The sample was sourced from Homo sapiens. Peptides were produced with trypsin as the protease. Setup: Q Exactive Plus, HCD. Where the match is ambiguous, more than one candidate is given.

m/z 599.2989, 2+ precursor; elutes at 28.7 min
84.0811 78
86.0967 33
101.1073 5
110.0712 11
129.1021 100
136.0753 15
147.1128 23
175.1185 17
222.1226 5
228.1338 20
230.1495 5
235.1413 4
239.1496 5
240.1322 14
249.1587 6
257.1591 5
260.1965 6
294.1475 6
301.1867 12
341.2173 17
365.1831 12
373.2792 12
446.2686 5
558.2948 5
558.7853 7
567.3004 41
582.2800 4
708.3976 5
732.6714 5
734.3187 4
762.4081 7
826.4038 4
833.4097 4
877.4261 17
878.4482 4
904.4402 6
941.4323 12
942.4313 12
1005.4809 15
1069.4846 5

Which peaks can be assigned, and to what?
129.1021: y(1)-H2O, 84.0811: imm K-NH3, 567.3004: precursor-CH4SO++, 86.0967: imm L/I, 147.1128: y(1), 240.1322: b(2)-NH3, 942.4313: y(8) isotope, 941.4323: y(8), 301.1867: y(3)-CH4SO, 365.1831: y(3), 762.4081: y(7)-CH4SO, 294.1475: y(2), 904.4402: b(8), 239.1496: b(2)-H2O, 101.1073: a(1), 1069.4846: y(9), 257.1591: b(2), 230.1495: y(2)-CH4SO, 826.4038: y(7), 833.4097: b(7)

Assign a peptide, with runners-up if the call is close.
KQN(deam)NFSLAM(ox)K
Confidence in the match: 0.90
Competing matches: KQNN(deam)FSLAM(ox)K 0.05
These differ only in where the modification sits.

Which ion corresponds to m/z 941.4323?
The peak at m/z 941.4323 belongs to y(8), i.e. the last 8 residues (NNFSLAMK), charge 1+.

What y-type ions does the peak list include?
y1, y2, y3, y7, y8 and y9.